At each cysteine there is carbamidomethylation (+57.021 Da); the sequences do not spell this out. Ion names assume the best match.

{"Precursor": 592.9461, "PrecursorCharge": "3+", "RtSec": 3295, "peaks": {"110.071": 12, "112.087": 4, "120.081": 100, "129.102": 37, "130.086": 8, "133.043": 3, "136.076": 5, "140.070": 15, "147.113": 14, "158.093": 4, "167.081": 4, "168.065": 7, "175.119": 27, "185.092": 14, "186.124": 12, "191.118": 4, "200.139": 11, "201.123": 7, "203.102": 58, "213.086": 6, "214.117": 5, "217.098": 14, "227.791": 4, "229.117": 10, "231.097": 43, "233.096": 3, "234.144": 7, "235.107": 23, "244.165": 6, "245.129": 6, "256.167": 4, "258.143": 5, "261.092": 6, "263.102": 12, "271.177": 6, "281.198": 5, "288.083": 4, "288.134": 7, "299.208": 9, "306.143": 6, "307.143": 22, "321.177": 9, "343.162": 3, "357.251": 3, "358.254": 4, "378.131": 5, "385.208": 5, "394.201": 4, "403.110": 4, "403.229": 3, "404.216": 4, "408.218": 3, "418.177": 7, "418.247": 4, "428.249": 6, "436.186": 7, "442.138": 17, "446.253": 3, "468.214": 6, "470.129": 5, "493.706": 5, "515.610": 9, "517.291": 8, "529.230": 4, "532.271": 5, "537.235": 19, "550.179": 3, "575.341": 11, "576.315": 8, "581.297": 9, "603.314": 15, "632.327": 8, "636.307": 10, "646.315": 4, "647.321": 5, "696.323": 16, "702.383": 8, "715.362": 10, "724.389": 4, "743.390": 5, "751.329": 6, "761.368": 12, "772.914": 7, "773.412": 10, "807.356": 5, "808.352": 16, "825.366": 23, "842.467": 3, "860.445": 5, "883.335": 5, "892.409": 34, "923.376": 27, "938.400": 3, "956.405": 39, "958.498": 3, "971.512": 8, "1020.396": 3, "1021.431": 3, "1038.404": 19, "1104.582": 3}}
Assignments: 110.071 [immonium H]; 112.087 [immonium R-NH3]; 158.093 [y1-NH3+]; 175.119 [y1+]; 201.123 [a2+]; 229.117 [b2+]; 258.143 [a3+]; 403.229 [y3+]; 493.706 [b9-H2O++]; 529.230 [b10-H2O++]; 532.271 [y4+]; 603.314 [y5+]; 702.383 [y6+]; 773.412 [y7+]; 860.445 [y8+]
Peptide: IDGHHDNQSAVAELDR - high, 90%
Mods: none | Formula: C72H113N25O28 | Theoretical neutral mass: 1775.8187 Da | Error: -1.2 ppm | Stretches of unproven order: I1-D2, G3-Q8, L14-D15
Likely co-fragmented peptide: FDDGDVTECK (2+, m/z 593.24): 147.113 [y1+]; 263.102 [b2+]; 307.143 [y2+]; 378.131 [b3+]; 436.186 [y3+]; 537.235 [y4+]; 550.179 [b5+]; 751.329 [y6+]; 808.352 [y7+]; 923.376 [y8+]; 1038.404 [y9+]

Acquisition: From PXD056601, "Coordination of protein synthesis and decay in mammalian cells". Species: Mus musculus. Cleaved with trypsin. Measured on Orbitrap Exploris 480 (HCD).